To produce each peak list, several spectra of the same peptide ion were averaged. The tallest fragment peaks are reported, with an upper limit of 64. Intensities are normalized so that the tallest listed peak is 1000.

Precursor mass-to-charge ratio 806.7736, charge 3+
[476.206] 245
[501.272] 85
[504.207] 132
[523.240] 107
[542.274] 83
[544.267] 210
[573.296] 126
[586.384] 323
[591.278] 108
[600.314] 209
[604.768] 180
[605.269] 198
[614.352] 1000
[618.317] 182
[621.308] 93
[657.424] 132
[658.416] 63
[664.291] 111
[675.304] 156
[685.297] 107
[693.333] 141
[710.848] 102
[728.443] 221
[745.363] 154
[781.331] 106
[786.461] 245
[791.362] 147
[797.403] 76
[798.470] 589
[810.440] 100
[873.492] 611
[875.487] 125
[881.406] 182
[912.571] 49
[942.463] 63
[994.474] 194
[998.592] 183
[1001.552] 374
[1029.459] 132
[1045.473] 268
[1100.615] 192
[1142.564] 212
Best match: VNSSGVMPIIFSTSSLALPGTLAR (60%)
Ions assigned: 614.352 is y(6), 798.470 is y(8), 544.267 is b(6), 998.592 is y(10), 675.304 is b(7)

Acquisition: The sample analysed here came from Zea mays. Frag. method: CID.